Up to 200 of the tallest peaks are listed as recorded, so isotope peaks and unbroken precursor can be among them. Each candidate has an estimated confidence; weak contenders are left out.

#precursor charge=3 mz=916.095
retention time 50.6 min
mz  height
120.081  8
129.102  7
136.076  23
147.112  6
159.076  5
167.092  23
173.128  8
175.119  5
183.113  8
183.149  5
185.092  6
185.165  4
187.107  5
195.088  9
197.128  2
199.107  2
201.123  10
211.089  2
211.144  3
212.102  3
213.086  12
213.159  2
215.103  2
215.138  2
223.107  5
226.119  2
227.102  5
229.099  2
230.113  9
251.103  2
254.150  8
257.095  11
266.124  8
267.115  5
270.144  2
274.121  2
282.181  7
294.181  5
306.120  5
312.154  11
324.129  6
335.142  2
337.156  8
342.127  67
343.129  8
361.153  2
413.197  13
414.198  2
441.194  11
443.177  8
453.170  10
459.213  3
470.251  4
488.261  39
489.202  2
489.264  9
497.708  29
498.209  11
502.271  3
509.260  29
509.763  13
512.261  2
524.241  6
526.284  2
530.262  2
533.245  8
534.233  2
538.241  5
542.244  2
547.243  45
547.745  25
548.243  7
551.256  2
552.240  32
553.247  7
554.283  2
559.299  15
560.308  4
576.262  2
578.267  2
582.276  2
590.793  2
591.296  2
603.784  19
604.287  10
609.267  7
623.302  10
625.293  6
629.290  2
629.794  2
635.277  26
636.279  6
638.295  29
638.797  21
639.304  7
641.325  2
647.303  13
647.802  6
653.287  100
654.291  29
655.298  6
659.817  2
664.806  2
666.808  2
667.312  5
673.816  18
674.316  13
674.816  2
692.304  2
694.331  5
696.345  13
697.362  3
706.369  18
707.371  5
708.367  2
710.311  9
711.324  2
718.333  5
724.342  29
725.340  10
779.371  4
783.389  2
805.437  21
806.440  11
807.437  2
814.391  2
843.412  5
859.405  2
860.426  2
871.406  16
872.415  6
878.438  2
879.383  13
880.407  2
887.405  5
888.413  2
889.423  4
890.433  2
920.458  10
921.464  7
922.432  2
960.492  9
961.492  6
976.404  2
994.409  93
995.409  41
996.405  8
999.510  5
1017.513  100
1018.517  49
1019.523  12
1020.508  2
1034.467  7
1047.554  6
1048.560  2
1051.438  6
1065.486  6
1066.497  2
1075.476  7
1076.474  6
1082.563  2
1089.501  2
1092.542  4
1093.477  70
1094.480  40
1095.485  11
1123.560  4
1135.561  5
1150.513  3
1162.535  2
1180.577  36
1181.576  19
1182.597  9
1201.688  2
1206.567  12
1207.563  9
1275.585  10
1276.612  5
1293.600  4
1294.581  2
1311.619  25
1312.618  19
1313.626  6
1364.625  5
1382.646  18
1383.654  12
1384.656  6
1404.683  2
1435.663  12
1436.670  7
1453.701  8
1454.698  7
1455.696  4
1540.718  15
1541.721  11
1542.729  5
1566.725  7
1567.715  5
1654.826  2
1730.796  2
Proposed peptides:
1. HGEEVTPEDVLSAAMYPDVFAH(cam)FK | probable, 90%
Modifications: carbamidomethylation on H22
Calculated mass: 2745.2745 Da
Bonds covered: 21 of 23
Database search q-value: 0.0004
Protein: Pyruvate carboxylase, mitochondrial (PC, P11498)
Location: 998-1021
Fragment assignments: 147.112 y1, 294.181 y2, 488.261 y3, 559.299 y4, 706.369 y5, 805.437 y6, 920.458 y7, 1017.513 y8, 509.260 y8^2, 1180.577 y9, 590.793 y9^2, 1311.619 y10, 1382.646 y11, 1453.701 y12, 1540.718 y13, 1276.612 y22^2, 195.088 b2, 324.129 b3, 453.170 b4, 552.240 b5, 653.287 b6, 879.383 b8, 994.409 b9, 497.708 b9^2, 1093.477 b10, 547.243 b10^2, 1206.567 b11, 603.784 b11^2, 1293.600 b12, 647.303 b12^2, 1364.625 b13, 1435.663 b14, 718.333 b14^2, 1566.725 b15, 129.102 y1-18, 470.251 y3-18, 999.510 y8-18, 582.276 y9-17^2, 1294.581 y10-17, 1089.501 y19-17^2, 306.120 b3-18, 534.233 b5-18, 635.277 b6-18, 976.404 b9-18, 1075.476 b10-18, 538.241 b10-18^2, 1275.585 b12-18, 638.295 b12-18^2, 673.816 b13-18^2, 167.092 a2, 625.293 a6, 1065.486 a10, 159.076 internal SA, 173.128 internal VT-28, 183.113 internal VT-18, 185.092 internal PD-28, 185.165 internal VL-28, 187.107 internal DV-28, 199.107 internal TP, 201.123 internal VT, 212.102 internal SAA-18, 213.086 internal PD, 213.159 internal VL, 215.103 internal DV, 227.102 internal PE, 230.113 internal SAA, 266.124 internal AH(cam), 274.121 internal AAM, 312.154 internal PDV, 342.127 internal PED, 361.153 internal SAAM, 441.194 internal PEDV, 443.177 internal TPED, 512.261 internal VFAH(cam), 530.262 internal PDVFA, 554.283 internal PEDVL, 724.342 internal PDVFAH(cam), 120.081 imm F, 136.076 imm Y, 343.129 internal PED iso1, 489.264 y3 iso1, 498.209 b9^2 iso1, 509.763 y8^2 iso1, 547.745 b10^2 iso1, 548.243 b10^2 iso2, 553.247 b5 iso1, 591.296 y9^2 iso1, 604.287 b11^2 iso1, 636.279 b6-18 iso1, 638.797 b12-18^2 iso1, 639.304 b12-18^2 iso2, 647.802 b12^2 iso1, 654.291 b6 iso1, 655.298 b6 iso2, 674.316 b13-18^2 iso1, 674.816 b13-18^2 iso2, 707.371 y5 iso1, 725.340 internal PDVFAH(cam) iso1, 806.440 y6 iso1, 807.437 y6 iso2, 921.464 y7 iso1, 995.409 b9 iso1, 996.405 b9 iso2, 1018.517 y8 iso1, 1019.523 y8 iso2, 1066.497 a10 iso1, 1076.474 b10-18 iso1, 1094.480 b10 iso1, 1095.485 b10 iso2, 1181.576 y9 iso1, 1207.563 b11 iso1, 1312.618 y10 iso1, 1313.626 y10 iso2, 1383.654 y11 iso1, 1384.656 y11 iso2, 1436.670 b14 iso1, 1454.698 y12 iso1, 1455.696 y12 iso2, 1541.721 y13 iso1, 1542.729 y13 iso2, 1567.715 b15 iso1

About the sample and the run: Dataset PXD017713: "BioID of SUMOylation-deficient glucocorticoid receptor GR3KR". Sample organism: Homo sapiens. Sample details: strain: Flp-In 293 T-REx; material: cells; genotype: BirA*-GR3KR SUMOylation-deficient glucocorticoid receptor (K277,293,703R), tetracycline-inducible; treatment: dexamethasone; time: 6 h; extract: Strep-Tactin biotin pull-down. For digestion, trypsin was used. Peptides were fragmented with HCD and the spectra were recorded on LTQ Orbitrap Elite.